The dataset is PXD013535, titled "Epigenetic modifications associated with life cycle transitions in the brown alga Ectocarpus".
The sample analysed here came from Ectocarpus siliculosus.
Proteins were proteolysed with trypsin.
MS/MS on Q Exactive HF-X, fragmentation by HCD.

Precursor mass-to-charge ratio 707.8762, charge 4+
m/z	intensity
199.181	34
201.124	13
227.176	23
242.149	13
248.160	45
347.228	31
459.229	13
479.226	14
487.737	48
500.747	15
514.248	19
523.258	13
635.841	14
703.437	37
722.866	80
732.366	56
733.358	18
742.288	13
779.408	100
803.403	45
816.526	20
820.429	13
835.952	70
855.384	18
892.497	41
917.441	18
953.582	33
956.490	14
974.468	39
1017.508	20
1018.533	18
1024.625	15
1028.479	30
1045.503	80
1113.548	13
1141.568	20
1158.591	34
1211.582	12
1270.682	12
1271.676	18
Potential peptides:
- FREIADANGALLLC[Propionamide]DMAHISGLVVTK	90%
PTMs: propionamide on C14 | Chemical formula: C124H206N34O37S2 | Calculated mass: 2827.4725 Da | Precursor mass error: +1.1 ppm | Matched intensity: 89% | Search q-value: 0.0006 | From protein: Serine hydroxymethyltransferase (SHMT2, D8LFD6) | Protein's organism: Ectocarpus siliculosus | Measured neutral mass: 2827.476 Da | Residues the ladder does not order: F1-D6, D15-M16, S20-V23, T25-K26
Matched peaks: int(LL-CO) at 199.181, int(IS) at 201.124, int(LL) at 227.176, int(GAL) at 242.149, y_2 at 248.160, y_3 at 347.228, b_8 2+ at 459.229, b_9-NH3 2+ at 479.226, b_9 2+ at 487.737, b_10-H2O 2+ at 514.248, b_10 2+ at 523.258, y_12 2+ at 635.841, y_7 at 703.437, y_13 2+ at 722.866, b_6 at 732.366, y_14 2+ at 779.408, b_7 at 803.403, y_8 at 816.526, y_15 2+ at 835.952, y_16 2+ at 892.497, b_8 at 917.441, y_9 at 953.582, b_9 at 974.468, a_10 at 1017.508, y_10 at 1024.625, b_10-NH3 at 1028.479, b_10 at 1045.503, b_11-NH3 at 1141.568, b_11 at 1158.591, y_12 at 1270.682, b_12 at 1271.676